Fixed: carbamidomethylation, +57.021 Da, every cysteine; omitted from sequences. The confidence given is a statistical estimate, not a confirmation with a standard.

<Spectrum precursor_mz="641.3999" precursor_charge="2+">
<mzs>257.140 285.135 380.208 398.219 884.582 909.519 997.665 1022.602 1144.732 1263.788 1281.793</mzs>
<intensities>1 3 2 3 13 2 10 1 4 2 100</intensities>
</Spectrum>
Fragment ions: 884.582 (y7), 997.665 (y8), 1144.732 (y9), 285.135 (b2), 398.219 (b3), 909.519 (b7), 1022.602 (b8), 380.208 (b3-H2O), 257.140 (a2), 1281.793 (parent)
Assignment: HFLPVK(+86.04)TILK, probable, 85%; alternatively another sequence or form, outside chance, 15%
Mods: hydroxyisobutyrylation on K6
Chemical formula: C63H104N14O14
Share of listed intensity explained: 99%
Cleavages seen: 5 of 9
Protein: Beta-hexosaminidase subunit beta (Hexb, P20060)
Position in protein: 191-200
Protein's organism: Mus musculus

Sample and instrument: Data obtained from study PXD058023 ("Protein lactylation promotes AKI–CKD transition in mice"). The sample under study is from Mus musculus. Recorded for this sample: material: kidney. The enzyme used for digestion was trypsin. Measured on timsTOF Pro. Fragment m/z values are singly charged equivalents where a charge could be assigned, and as recorded otherwise.